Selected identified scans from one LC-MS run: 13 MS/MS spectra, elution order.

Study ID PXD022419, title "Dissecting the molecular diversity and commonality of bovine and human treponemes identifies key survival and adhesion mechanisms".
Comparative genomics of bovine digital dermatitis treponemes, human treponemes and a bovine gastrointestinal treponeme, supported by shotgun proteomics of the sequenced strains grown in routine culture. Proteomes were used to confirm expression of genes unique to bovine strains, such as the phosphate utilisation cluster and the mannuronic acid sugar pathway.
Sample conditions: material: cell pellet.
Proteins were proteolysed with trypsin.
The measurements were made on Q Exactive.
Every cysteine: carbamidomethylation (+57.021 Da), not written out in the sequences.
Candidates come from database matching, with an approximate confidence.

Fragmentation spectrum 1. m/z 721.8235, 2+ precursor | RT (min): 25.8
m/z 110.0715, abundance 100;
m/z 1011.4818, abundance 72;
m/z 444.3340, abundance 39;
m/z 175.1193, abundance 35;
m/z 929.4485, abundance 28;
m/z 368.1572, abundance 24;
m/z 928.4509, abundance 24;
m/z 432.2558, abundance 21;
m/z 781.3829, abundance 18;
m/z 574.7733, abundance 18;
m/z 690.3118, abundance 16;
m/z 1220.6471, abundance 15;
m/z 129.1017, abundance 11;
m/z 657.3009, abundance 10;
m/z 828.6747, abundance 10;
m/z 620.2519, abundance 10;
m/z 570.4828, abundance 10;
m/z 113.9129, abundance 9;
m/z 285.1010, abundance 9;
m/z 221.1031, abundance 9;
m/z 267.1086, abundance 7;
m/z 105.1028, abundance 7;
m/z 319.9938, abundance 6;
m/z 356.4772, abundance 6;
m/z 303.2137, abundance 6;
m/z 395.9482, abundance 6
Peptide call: TEHM(ox)FFSDEKR - firm
Annotation: 110.0715 = Imm-H | 175.1193 = y1 | 267.1086 = int(EH) | 285.1010 = int(HM(ox)) | 303.2137 = y2 | 368.1572 = b3 | 432.2558 = y3 | 781.3829 = y6 | 928.4509 = y7 | 929.4485 = y7+i | 1011.4818 = y8-CH4SO

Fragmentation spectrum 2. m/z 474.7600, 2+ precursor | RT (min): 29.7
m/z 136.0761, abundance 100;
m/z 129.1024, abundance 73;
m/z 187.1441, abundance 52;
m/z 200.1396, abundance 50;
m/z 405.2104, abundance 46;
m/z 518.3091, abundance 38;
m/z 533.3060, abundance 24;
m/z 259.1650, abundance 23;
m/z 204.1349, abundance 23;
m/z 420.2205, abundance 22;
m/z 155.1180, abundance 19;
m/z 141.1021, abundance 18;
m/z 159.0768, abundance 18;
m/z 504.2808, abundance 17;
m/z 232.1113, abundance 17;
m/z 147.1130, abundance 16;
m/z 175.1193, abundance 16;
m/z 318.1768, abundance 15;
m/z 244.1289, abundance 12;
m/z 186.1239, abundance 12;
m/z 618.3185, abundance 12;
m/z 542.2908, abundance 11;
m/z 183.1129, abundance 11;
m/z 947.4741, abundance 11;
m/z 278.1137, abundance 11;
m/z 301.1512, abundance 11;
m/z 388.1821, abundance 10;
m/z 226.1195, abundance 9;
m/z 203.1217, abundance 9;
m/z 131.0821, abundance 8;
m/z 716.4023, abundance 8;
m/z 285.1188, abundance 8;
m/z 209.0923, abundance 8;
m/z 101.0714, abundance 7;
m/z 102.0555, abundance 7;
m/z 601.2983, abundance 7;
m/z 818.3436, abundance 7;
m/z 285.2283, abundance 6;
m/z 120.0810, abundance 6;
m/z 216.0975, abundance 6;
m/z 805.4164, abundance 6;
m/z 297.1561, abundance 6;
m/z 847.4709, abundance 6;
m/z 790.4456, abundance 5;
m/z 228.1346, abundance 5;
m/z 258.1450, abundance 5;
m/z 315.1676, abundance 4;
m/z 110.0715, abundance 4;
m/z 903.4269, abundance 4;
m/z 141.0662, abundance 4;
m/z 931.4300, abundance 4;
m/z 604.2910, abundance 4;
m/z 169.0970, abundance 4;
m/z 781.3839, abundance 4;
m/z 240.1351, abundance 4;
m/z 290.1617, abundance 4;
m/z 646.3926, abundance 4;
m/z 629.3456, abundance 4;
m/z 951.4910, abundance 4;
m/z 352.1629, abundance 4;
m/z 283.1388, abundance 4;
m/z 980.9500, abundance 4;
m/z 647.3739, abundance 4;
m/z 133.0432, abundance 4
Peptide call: TGGSLLGTSR - good
Annotation: 131.0821 = a2 | 141.0662 = b2-H2O | 159.0768 = b2 | 175.1193 = y1 | 216.0975 = b3 | 285.1188 = b4-H2O | 420.2205 = y4 | 533.3060 = y5 | 646.3926 = y6 | 716.4023 = y7-NH3 | 790.4456 = y8 | 847.4709 = y9
Probably co-isolated: NIDKAVYNVSNGK (3+), giving 147.1130 = y1 | 204.1349 = y2 | 228.1346 = b2 | 318.1768 = y3 | 405.2104 = y4 | 504.2808 = y5 | 542.2908 = b5 | 618.3185 = y6 | 781.3839 = y7 | 951.4910 = y9

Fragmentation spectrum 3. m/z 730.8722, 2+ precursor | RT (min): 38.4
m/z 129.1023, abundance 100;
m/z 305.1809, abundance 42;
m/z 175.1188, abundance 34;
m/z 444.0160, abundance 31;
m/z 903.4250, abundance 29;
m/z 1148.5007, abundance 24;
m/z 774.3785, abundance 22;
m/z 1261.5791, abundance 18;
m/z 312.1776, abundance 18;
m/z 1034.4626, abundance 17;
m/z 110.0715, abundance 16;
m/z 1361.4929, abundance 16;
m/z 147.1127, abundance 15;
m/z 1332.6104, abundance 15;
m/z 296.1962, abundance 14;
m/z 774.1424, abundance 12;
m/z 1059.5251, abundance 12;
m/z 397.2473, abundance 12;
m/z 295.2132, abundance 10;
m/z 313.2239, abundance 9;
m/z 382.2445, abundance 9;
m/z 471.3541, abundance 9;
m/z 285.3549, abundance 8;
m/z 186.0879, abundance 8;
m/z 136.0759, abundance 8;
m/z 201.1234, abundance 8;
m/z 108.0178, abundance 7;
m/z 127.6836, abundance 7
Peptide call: KAINMESFVEHR - firm
Annotation: 110.0715 = Imm-H | 175.1188 = y1 | 295.2132 = b3-H2O | 296.1962 = b3-NH3 | 312.1776 = y2 | 313.2239 = b3 | 774.3785 = b7 | 903.4250 = y7 | 1034.4626 = y8 | 1148.5007 = y9 | 1261.5791 = y10 | 1332.6104 = y11

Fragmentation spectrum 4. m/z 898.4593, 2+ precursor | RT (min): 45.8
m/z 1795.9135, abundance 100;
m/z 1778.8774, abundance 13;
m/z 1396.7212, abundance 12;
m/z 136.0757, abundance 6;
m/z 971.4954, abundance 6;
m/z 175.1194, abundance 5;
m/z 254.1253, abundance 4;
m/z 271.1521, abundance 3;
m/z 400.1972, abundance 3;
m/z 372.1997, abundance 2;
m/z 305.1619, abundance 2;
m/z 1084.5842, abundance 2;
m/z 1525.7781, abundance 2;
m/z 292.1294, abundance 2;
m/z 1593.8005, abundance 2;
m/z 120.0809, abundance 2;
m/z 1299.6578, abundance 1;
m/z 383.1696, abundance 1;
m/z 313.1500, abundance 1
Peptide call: NREPSQISINTYAFR - good
Annotation: 120.0809 = Imm-F | 136.0757 = Imm-Y | 175.1194 = y1 | 254.1253 = b2-NH3 | 271.1521 = b2 | 305.1619 = y2-NH3 | 313.1500 = int(PSQ) | 372.1997 = a3 | 383.1696 = b3-NH3 | 400.1972 = b3 | 971.4954 = y8 | 1084.5842 = y9 | 1299.6578 = y11 | 1396.7212 = y12 | 1525.7781 = y13 | 1795.9135 = precursor

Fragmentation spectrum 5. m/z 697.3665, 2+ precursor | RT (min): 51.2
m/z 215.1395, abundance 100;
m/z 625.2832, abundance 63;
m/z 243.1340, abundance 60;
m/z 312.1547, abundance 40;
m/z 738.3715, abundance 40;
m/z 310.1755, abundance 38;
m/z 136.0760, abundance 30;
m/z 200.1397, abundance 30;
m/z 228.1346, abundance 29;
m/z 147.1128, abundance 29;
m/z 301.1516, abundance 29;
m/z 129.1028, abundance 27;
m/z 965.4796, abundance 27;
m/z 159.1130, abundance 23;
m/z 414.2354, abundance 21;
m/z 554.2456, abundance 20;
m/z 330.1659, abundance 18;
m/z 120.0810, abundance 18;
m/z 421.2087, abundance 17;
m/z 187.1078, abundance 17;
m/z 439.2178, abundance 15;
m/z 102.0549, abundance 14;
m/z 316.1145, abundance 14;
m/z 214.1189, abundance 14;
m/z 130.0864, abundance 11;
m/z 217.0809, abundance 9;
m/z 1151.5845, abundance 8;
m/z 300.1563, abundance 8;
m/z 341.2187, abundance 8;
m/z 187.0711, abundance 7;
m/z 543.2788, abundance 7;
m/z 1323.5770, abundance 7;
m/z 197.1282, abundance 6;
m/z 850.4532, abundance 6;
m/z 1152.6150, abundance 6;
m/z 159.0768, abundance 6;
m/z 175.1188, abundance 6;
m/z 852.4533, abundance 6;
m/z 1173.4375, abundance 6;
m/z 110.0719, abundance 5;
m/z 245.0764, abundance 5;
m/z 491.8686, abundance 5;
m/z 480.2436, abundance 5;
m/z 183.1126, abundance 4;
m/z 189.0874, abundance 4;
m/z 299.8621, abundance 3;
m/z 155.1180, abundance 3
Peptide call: IESVNIIADEYK - firm
Annotation: 102.0549 = Imm-E | 129.1028 = y1-H2O | 130.0864 = y1-NH3 | 136.0760 = Imm-Y | 147.1128 = y1 | 159.0768 = int(AD-CO) | 159.1130 = int(SV-CO) | 187.0711 = int(AD) | 187.1078 = int(SV) | 189.0874 = int(ES-CO) | 200.1397 = int(NI-CO) | 214.1189 = int(VN) | 215.1395 = a2 | 217.0809 = int(ES) | 228.1346 = int(NI) | 243.1340 = b2 | 245.0764 = int(DE) | 300.1563 = int(IAD) | 301.1516 = int(SVN) | 310.1755 = y2 | 312.1547 = b3-H2O | 316.1145 = int(ADE) | 330.1659 = b3 | 341.2187 = int(NII) | 414.2354 = int(SVNI) | 421.2087 = y3-H2O | 439.2178 = y3 | 543.2788 = b5 | 554.2456 = y4 | 625.2832 = y5 | 738.3715 = y6 | 1151.5845 = y10

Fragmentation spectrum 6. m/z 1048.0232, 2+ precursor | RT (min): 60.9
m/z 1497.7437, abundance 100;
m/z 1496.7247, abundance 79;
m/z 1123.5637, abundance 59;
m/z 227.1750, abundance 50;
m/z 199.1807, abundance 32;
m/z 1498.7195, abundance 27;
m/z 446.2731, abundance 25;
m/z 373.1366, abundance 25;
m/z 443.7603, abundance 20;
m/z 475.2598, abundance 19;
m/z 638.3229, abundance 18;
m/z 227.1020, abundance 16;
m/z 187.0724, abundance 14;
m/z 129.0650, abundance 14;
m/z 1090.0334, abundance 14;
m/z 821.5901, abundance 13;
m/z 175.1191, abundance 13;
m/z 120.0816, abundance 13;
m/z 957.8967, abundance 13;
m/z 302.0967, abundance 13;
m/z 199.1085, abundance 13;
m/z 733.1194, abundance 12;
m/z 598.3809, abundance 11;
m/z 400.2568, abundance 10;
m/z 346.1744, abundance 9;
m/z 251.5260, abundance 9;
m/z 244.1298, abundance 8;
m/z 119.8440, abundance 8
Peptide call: ILAGEDPEFSGEVLYGSGVR - good
Annotation: 120.0816 = Imm-F | 129.0650 = int(AG) | 175.1191 = y1 | 187.0724 = int(GE) | 199.1085 = int(PE-CO) | 199.1807 = a2 | 227.1020 = int(PE) | 227.1750 = b2 | 244.1298 = int(SGV) | 302.0967 = int(GED) | 373.1366 = int(AGED) | 475.2598 = y5 | 638.3229 = y6 | 1123.5637 = y11 | 1496.7247 = y14

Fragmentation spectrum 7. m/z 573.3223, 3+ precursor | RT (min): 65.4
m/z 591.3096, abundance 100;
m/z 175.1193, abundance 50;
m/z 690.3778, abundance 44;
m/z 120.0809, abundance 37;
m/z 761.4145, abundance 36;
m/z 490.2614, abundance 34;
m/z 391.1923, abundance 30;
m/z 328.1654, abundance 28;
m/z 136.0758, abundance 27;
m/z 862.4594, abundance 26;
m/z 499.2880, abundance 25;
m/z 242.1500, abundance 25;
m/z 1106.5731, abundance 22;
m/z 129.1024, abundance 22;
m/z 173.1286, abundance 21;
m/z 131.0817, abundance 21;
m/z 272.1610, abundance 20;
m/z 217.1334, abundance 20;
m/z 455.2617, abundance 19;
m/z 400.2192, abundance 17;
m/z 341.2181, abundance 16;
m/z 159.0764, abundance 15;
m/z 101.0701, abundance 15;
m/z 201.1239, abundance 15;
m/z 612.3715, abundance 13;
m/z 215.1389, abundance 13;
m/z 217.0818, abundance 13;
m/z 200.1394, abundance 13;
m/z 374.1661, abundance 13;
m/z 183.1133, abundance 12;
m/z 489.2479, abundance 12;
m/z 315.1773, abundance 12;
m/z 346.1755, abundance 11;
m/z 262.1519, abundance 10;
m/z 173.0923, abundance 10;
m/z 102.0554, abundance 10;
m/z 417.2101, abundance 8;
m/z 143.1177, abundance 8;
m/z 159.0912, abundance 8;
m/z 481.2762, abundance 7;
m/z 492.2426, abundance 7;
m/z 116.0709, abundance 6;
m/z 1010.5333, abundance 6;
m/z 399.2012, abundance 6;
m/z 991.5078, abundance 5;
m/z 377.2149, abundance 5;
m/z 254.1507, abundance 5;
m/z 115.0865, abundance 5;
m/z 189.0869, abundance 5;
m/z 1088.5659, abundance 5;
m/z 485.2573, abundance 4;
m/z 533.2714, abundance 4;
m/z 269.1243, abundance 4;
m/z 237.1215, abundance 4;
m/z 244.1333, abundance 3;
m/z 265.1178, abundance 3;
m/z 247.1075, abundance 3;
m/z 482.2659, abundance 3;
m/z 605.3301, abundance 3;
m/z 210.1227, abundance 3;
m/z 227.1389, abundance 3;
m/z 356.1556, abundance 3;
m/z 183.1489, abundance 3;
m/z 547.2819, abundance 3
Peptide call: SAIQVLPFTAVTVSER - firm
Annotation: 101.0701 = Imm-Q | 102.0554 = Imm-E | 120.0809 = Imm-F | 131.0817 = a2 | 159.0764 = b2 | 173.0923 = int(TA) | 173.1286 = int(VT-CO) | 175.1193 = y1 | 183.1133 = int(VT-H2O) | 189.0869 = int(SE-CO) | 201.1239 = int(VT) | 217.0818 = int(SE) | 237.1215 = y4-NH3(2+) | 242.1500 = int(IQ) | 254.1507 = b3-H2O | 272.1610 = b3 | 328.1654 = int(PFT-H2O) | 341.2181 = int(IQV) | 346.1755 = int(PFT) | 374.1661 = y3-NH3 | 391.1923 = y3 | 400.2192 = b4 | 417.2101 = int(PFTA) | 481.2762 = b5-H2O | 482.2659 = b5-NH3 | 490.2614 = y4 | 499.2880 = b5 | 591.3096 = y5 | 612.3715 = b6 | 690.3778 = y6 | 761.4145 = y7 | 862.4594 = y8 | 1088.5659 = y10-H2O

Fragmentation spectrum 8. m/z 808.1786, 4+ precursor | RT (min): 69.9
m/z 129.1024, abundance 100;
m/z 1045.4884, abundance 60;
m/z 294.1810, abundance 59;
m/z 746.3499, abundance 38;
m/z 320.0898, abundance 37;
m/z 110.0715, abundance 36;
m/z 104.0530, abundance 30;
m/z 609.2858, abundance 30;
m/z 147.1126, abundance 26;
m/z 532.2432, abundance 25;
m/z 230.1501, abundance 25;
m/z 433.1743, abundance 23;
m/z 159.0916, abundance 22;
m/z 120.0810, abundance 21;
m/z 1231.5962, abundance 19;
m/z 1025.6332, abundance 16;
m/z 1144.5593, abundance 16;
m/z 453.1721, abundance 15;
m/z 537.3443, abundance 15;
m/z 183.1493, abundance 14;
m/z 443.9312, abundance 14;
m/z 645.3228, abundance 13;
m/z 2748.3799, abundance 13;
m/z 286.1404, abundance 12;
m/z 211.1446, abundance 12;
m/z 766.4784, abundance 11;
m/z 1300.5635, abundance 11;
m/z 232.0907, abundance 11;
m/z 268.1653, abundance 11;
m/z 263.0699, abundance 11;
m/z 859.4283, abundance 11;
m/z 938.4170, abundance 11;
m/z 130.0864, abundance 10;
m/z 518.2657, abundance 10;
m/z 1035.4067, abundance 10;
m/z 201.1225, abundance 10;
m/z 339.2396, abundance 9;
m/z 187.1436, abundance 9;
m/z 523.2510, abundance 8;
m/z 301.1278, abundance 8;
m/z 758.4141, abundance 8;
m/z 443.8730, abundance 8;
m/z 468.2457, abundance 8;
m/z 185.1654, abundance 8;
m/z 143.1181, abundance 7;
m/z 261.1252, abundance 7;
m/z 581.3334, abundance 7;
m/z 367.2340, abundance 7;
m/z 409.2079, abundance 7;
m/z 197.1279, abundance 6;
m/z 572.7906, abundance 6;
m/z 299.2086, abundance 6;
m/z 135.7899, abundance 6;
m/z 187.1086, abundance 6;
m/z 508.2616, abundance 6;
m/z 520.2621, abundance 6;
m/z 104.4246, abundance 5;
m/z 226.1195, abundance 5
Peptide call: IGDM(ox)LVLTKPLGVGLLSSGMSVGEIHAEDFK - good
Annotation: 104.0530 = Imm-M | 110.0715 = Imm-H | 120.0810 = Imm-F | 129.1024 = y1-H2O | 130.0864 = y1-NH3 | 143.1181 = a2 | 147.1126 = y1 | 183.1493 = int(PL-CO) | 187.1086 = int(SV) | 201.1225 = int(LS) | 211.1446 = int(PL) | 230.1501 = int(TK) | 232.0907 = int(SSG) | 261.1252 = int(M(ox)L) | 263.0699 = int(DM(ox)) | 268.1653 = int(PLG) | 286.1404 = b3 | 294.1810 = y2 | 320.0898 = int(GDM(ox)) | 339.2396 = int(KPL) | 367.2340 = int(PLGV) | 409.2079 = y3 | 433.1743 = b4 | 453.1721 = int(HAED) | 523.2510 = y9(2+) | 572.7906 = y10(2+) | 581.3334 = b6-CH4SO | 609.2858 = y5 | 645.3228 = b6 | 746.3499 = y6 | 758.4141 = b7 | 859.4283 = y7 | 1045.4884 = y9 | 1144.5593 = y10 | 1231.5962 = y11

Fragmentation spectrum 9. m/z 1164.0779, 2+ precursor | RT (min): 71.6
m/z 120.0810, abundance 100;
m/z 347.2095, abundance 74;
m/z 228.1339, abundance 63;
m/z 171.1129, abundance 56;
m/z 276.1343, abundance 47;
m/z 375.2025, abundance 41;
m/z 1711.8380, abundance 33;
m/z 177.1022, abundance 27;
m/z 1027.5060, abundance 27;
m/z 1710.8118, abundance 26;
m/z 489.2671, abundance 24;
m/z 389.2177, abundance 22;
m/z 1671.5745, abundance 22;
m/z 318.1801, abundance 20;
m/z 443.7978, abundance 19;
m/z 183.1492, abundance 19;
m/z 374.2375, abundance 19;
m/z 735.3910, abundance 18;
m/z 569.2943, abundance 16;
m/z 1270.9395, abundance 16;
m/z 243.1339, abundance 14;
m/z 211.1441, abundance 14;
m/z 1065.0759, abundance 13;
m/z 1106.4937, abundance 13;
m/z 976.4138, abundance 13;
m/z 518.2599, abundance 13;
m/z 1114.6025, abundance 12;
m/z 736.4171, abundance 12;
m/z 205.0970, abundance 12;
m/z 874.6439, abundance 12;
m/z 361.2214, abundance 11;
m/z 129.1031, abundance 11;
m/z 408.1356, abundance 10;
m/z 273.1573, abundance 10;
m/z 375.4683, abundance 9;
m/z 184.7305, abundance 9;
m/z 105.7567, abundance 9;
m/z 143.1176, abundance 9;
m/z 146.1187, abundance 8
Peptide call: VAGFIEPITEQDYEFVDNIK - good
Annotation: 120.0810 = Imm-F | 129.1031 = y1-H2O | 143.1176 = a2 | 171.1129 = b2 | 177.1022 = int(GF-CO) | 183.1492 = int(PI-CO) | 205.0970 = int(GF) | 211.1441 = int(PI) | 228.1339 = b3 | 243.1339 = int(IE) | 276.1343 = int(AGF) | 318.1801 = int(GFI) | 347.2095 = a4 | 374.2375 = y3 | 375.2025 = b4 | 389.2177 = int(AGFI) | 489.2671 = y4 | 569.2943 = int(PITEQ) | 735.3910 = y6 | 1027.5060 = y8 | 1710.8118 = y14

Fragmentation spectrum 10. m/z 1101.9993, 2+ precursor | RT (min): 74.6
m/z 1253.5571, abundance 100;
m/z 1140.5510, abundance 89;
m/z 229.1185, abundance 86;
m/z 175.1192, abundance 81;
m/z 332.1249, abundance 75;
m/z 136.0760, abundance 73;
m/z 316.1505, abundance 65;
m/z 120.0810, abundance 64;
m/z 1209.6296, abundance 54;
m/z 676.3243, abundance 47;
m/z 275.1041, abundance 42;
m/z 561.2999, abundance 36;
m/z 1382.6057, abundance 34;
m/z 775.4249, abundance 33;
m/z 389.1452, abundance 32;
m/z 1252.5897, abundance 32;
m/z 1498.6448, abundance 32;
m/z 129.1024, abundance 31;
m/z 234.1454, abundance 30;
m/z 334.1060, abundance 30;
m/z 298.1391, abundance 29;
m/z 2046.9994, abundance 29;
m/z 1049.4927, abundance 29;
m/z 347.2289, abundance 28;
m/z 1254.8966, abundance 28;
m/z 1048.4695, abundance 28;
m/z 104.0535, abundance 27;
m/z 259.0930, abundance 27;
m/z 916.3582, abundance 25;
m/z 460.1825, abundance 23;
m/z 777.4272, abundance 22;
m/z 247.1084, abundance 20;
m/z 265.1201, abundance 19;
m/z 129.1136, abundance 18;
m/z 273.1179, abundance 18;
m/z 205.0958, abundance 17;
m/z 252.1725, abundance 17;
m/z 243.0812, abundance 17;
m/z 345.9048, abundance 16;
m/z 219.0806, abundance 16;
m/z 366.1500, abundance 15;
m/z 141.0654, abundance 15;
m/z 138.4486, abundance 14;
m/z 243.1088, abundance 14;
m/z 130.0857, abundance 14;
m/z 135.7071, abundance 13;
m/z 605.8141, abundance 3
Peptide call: LDSMFIDEGFGSLDDASLDR - good
Annotation: 104.0535 = Imm-M | 120.0810 = Imm-F | 129.1136 = Imm-R | 175.1192 = y1 | 229.1185 = b2 | 273.1179 = y2-NH3 | 298.1391 = b3-H2O | 316.1505 = b3 | 334.1060 = int(DSM) | 366.1500 = int(SMF) | 561.2999 = y5 | 676.3243 = y6 | 1252.5897 = y12

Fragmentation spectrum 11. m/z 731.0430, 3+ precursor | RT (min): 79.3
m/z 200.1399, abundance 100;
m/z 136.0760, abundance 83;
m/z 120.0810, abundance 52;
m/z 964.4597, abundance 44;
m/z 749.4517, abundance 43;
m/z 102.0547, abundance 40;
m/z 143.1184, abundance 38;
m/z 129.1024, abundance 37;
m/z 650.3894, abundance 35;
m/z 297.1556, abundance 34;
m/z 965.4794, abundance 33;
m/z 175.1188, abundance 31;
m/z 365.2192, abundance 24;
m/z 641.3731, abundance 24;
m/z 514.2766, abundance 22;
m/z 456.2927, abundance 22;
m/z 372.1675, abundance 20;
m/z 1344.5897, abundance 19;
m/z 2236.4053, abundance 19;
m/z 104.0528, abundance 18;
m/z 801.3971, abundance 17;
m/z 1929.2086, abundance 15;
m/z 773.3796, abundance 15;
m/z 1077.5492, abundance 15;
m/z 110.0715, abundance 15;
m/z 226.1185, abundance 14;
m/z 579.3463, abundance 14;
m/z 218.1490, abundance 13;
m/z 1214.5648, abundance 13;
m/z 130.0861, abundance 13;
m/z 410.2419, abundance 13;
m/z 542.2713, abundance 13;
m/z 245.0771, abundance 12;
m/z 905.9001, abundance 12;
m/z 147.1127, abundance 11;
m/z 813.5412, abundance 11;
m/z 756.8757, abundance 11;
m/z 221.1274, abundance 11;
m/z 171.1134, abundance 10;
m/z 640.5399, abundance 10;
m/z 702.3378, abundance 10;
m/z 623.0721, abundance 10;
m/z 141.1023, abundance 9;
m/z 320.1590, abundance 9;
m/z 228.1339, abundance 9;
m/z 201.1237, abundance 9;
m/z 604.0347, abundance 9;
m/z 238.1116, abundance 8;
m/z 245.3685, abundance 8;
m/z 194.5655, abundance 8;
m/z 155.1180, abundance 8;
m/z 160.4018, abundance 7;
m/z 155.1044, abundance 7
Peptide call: GISFHPVETMDEVVALTFAK - good
Annotation: 102.0547 = Imm-E | 104.0528 = Imm-M | 110.0715 = Imm-H | 120.0810 = Imm-F | 129.1024 = y1-H2O | 130.0861 = y1-NH3 | 143.1184 = a2 | 147.1127 = y1 | 171.1134 = b2 | 200.1399 = y2-H2O | 201.1237 = y2-NH3 | 218.1490 = y2 | 320.1590 = int(TFA) | 365.2192 = y3 | 372.1675 = int(SFH) | 514.2766 = a5 | 542.2713 = b5 | 579.3463 = y5 | 650.3894 = y6 | 749.4517 = y7 | 1214.5648 = b11

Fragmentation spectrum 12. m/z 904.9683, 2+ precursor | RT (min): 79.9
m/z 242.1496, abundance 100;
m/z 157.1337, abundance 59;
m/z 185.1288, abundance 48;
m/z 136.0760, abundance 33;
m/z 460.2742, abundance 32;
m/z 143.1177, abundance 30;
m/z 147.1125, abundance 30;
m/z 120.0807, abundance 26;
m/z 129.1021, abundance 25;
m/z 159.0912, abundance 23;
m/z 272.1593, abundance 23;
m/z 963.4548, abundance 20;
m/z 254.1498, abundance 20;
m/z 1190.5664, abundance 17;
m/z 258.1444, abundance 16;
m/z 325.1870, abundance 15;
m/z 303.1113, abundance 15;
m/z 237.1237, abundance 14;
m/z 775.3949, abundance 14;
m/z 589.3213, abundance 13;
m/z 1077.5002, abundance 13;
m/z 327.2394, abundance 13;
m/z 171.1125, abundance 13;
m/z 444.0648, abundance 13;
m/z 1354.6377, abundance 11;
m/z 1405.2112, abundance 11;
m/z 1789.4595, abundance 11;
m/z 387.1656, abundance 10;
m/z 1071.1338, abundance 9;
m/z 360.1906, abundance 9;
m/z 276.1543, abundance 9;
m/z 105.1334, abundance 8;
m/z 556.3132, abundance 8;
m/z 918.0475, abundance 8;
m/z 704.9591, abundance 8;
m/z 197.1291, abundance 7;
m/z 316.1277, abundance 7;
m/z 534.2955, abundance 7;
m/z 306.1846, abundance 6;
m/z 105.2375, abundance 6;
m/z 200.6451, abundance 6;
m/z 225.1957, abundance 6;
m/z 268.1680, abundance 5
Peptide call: ALGLTYLNGMWEALEK - firm
Annotation: 129.1021 = y1-H2O | 136.0760 = Imm-Y | 143.1177 = int(LG-CO) | 147.1125 = y1 | 157.1337 = a2 | 159.0912 = Imm-W | 171.1125 = int(LG) | 185.1288 = b2 | 242.1496 = b3 | 254.1498 = int(GLT-H2O) | 258.1444 = y2-H2O | 272.1593 = int(GLT) | 276.1543 = y2 | 303.1113 = int(NGM) | 316.1277 = int(WE) | 387.1656 = int(WEA) | 460.2742 = y4 | 589.3213 = y5 | 775.3949 = y6 | 963.4548 = y8 | 1077.5002 = y9

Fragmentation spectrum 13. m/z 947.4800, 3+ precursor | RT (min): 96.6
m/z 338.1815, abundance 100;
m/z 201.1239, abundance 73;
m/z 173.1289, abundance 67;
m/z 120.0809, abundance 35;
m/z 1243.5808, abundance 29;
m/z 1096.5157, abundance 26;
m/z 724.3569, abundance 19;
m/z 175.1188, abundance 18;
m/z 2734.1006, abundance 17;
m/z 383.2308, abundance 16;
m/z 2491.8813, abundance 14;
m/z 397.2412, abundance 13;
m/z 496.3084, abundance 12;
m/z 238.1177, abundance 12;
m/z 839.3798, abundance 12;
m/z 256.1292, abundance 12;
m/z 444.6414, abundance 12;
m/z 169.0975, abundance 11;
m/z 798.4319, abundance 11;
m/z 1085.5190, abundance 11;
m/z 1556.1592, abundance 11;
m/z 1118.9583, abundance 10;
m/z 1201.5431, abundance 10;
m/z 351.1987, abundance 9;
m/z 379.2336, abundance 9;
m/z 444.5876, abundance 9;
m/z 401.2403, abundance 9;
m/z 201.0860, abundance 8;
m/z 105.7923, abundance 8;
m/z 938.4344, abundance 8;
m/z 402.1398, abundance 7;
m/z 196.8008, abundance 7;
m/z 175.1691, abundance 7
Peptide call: TVVTLPASISEIAEDAFGTVDSIADYR - good
Annotation: 120.0809 = Imm-F | 169.0975 = int(PA) | 173.1289 = a2 | 175.1188 = y1 | 201.0860 = int(AE) | 201.1239 = b2 | 238.1177 = int(PAS-H2O) | 256.1292 = int(PAS) | 338.1815 = y2 | 383.2308 = b4-H2O | 401.2403 = b4 | 496.3084 = b5-H2O | 724.3569 = y6 | 839.3798 = y7 | 938.4344 = y8 | 1096.5157 = y10 | 1243.5808 = y11